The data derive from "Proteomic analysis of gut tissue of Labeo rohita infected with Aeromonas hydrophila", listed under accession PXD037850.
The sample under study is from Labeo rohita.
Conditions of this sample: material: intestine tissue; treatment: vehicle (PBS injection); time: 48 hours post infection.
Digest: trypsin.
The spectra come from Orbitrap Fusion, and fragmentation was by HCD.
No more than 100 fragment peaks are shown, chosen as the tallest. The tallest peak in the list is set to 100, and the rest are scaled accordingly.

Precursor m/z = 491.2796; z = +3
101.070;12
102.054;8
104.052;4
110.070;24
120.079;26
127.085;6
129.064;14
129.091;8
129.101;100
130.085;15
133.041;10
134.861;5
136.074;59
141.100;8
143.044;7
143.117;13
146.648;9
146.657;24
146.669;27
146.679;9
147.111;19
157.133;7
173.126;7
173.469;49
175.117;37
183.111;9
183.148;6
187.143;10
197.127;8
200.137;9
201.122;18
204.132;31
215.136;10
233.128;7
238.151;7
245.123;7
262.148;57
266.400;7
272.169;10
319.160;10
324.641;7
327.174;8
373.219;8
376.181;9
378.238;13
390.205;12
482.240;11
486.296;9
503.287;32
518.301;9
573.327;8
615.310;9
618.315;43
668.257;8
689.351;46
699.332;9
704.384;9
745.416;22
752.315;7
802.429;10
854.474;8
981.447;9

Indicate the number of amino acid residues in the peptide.
13 residues in total.

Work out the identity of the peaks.
imm Q (101.070), imm E (102.054), b2^2+ (129.101), y1 (175.117), y2-NH3 (245.123), y2 (262.148), y3 (390.205), y4 (503.287), y5 (618.315), y6 (689.351), y7 (802.429)

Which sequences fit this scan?
1. KKVEGQLADLQSR | 99%

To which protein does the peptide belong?
Myosin-11-like isoform X1 (ROHU_015601, A0A498NNZ3), residues 1131 to 1143.

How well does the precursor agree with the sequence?
Referenced to the computed m/z of 491.2791, the error is +1.0 ppm.

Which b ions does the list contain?
b2.

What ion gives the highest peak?
That's b2^2+ at m/z 129.101, in other words the first 2 residues (KK), charge 2+.